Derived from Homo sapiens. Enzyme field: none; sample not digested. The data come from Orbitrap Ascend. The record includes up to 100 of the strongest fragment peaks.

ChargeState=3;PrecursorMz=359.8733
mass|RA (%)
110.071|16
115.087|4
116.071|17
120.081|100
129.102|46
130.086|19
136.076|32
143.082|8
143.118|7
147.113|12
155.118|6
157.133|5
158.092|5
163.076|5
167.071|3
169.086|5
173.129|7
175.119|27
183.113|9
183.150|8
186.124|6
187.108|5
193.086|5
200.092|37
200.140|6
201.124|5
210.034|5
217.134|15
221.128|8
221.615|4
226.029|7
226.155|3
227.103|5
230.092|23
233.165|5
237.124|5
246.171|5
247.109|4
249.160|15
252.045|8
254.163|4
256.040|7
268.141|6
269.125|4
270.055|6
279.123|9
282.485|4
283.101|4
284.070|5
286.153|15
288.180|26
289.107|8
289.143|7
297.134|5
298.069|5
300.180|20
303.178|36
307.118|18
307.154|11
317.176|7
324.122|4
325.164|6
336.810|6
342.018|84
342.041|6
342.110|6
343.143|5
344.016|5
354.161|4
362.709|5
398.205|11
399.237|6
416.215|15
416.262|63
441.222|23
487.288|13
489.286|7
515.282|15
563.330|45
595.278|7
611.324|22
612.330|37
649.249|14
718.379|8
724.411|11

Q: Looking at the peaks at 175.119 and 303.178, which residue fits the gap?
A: Measured gap 128.059 versus residue mass 128.059: a match to glutamine (Q).

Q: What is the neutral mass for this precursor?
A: 1076.598 Da, i.e. (m/z − 1.00728) × 3.

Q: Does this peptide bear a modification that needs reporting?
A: Modifications to report: none.

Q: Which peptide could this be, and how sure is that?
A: KASEVFLQR
P(correct): 99%
Runners-up: none found

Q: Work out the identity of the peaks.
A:
  120.08 F immonium
  158.09 y1-NH3+
  175.12 y1+
  183.11 b2-NH3+
  200.14 b2+
  286.15 y2-NH3+
  303.18 y2+
  317.18 y8+++
  398.21 b4-H2O+
  399.24 y3-NH3+
  416.22 b4+
  416.26 y3+
  487.29 a5+
  515.28 b5+
  563.33 y4+